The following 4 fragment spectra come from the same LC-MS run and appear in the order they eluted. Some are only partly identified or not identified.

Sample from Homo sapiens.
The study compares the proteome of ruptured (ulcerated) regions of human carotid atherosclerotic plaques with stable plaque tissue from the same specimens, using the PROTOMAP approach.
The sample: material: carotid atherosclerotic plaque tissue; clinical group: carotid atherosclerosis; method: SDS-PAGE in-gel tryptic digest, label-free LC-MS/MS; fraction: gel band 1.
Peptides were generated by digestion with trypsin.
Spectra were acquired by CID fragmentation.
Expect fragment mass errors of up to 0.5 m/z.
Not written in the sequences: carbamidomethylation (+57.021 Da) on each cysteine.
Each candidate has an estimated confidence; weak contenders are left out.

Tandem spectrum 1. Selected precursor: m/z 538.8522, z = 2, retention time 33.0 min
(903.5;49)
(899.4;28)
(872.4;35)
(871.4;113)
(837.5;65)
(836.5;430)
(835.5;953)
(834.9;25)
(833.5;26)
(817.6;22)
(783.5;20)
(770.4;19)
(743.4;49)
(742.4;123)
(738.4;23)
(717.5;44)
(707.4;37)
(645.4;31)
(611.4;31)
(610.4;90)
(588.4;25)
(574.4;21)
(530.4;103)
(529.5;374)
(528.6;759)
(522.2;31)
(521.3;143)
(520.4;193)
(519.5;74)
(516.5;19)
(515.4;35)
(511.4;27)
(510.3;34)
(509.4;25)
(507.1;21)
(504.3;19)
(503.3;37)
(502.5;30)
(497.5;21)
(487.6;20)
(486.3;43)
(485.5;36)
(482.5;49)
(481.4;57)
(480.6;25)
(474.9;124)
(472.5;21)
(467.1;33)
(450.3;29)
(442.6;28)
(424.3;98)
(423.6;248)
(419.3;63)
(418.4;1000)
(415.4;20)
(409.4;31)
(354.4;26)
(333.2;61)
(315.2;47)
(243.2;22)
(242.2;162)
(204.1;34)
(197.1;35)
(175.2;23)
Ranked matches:
- LKPGAPLRPK - 75%
Peaks accounted for:
- 242.2: b2
- 418.4: y8^2
- 450.3: b5-NH3
- 610.4: y5
- 611.4: y5 M+1
- 738.4: y7
- 833.5: b8
- 835.5: y8
- 836.5: y8 M+1

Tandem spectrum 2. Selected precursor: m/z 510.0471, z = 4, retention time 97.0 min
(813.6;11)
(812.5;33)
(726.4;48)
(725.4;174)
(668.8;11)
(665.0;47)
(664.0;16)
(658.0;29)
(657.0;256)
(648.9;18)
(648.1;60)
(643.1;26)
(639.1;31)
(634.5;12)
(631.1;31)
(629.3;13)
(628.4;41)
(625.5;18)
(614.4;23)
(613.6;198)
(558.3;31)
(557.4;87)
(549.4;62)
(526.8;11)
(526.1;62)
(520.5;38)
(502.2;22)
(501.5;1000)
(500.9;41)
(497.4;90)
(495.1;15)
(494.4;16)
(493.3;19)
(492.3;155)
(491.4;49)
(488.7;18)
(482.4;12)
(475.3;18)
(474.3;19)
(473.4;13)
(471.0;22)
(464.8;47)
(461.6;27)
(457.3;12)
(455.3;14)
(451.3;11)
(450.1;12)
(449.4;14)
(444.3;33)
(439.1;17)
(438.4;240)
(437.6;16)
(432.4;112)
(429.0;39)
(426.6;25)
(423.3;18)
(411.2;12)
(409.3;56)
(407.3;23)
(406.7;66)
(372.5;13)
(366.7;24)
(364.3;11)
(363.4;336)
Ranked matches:
- KVSEIKDILAQSPAAEPLK - 99%
Elemental formula: C91H157N23O29 | Monoisotopic mass: 2036.1518 Da | Intensity explained: 40%
Peaks accounted for:
- 363.4: y7^2
- 438.4: b12^3
- 444.3: b4
- 497.4: y10-H2O^2
- 549.4: b10^2
- 557.4: y5 or b5
- 613.6: b11^2
- 628.4: y6
- 629.3: y6 M+1
- 657.0: b12^2
- 725.4: y7
- 726.4: y7 M+1
- 812.5: y8
- 813.6: y8 M+1

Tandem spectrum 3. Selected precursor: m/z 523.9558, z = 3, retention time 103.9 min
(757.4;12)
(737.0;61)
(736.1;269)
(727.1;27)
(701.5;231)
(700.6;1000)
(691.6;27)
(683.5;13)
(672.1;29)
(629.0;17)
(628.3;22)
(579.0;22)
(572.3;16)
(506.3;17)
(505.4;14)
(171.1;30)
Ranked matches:
- WQQQELIAELRR - 90%
Elemental formula: C69H112N22O20 | Monoisotopic mass: 1568.8423 Da | Intensity explained: 70%
Peaks accounted for:
- 628.3: y10^2
- 700.6: b5
- 701.5: b5 M+1
- 757.4: y6

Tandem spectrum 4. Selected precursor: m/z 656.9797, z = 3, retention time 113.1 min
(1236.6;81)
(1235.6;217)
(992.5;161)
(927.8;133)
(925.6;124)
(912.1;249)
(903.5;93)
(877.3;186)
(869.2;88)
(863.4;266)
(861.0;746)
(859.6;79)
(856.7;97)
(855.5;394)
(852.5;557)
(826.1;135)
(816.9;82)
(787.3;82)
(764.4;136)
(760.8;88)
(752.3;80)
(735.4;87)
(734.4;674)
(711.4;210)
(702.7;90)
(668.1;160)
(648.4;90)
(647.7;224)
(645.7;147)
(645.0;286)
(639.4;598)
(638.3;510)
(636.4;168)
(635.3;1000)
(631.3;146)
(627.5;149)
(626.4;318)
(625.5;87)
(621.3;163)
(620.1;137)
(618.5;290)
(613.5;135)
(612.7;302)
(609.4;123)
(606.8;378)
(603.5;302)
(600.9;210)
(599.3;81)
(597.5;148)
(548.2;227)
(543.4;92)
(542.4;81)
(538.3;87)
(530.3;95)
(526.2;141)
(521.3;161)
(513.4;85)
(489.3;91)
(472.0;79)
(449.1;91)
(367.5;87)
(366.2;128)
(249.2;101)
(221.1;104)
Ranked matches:
- TFAEVTDLDNEVNNM[Oxidation]LK - 99%
Elemental formula: C83H133N21O32S | Monoisotopic mass: 1967.9146 Da | Intensity explained: 50%
Peaks accounted for:
- 221.1: a2
- 249.2: b2
- 489.3: y8^2
- 521.3: y4
- 530.3: b5-H2O
- 548.2: b5
- 603.5: y10^2
- 609.4: b11-H2O^2
- 618.5: b11^2
- 631.3: b6-H2O
- 635.3: y5
- 636.4: y5 M+1
- 668.1: b12^2
- 711.4: y12^2
- 734.4: y6
- 735.4: y6 M+1
- 760.8: y13^2
- 764.4: b7
- 855.5: b15^2
- 859.6: b8-H2O
- 861.0: y15^2
- 863.4: y7
- 912.1: b16^2
- 925.6: y16-H2O^2
- 992.5: b9
- 1235.6: b11
- 1236.6: b11 M+1